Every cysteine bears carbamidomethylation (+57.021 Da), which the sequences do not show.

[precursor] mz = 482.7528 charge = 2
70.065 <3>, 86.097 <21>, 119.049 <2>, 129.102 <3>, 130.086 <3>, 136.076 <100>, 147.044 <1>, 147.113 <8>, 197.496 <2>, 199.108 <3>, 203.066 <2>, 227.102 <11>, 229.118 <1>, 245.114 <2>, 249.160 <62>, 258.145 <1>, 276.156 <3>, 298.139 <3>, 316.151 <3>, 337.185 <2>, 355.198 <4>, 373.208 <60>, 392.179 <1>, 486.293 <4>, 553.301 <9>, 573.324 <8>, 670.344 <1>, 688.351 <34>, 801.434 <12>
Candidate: YLDSLPEK [confident]
Formula: C44H69N9O15
Monoisotopic mass: 963.4913 Da
Error: -0.3 ppm
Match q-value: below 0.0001
Protein match: Non-repetitive nucleoporin (SMACR_01145, A0A8S8ZP08)
Residues: 29-36
Observed mass: 963.491 Da
Interpreted peaks:
70.065 <3> "imm. P", 86.097 <21> "imm. L/I", 119.049 <2> "unknown", 129.102 <3> "y1-18", 130.086 <3> "y1-17", 136.076 <100> "imm. Y", 147.044 <1> "unknown", 147.113 <8> "y1", 197.496 <2> "unknown", 199.108 <3> "internal PE-28", 203.066 <2> "internal DS", 227.102 <11> "internal PE", 229.118 <1> "internal LD", 245.114 <2> "unknown", 249.160 <62> "a2", 258.145 <1> "y2-18", 276.156 <3> "y2", 298.139 <3> "internal LDS-18", 316.151 <3> "internal LDS", 337.185 <2> "unknown", 355.198 <4> "y3-18", 373.208 <60> "y3", 392.179 <1> "b3", 486.293 <4> "y4", 553.301 <9> "unknown", 573.324 <8> "y5", 670.344 <1> "y6-18", 688.351 <34> "y6", 801.434 <12> "y7"

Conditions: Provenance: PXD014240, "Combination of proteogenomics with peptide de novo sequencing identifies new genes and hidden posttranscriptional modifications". This one is from Sordaria macrospora. Sample details: strain: R19027 (wild type); genotype: wild type; genome: PRJNA391581; material: mycelium; time: 7 days; medium: BMM liquid medium; method: trypsin digestion, pH 8. The proteins were cleaved with trypsin.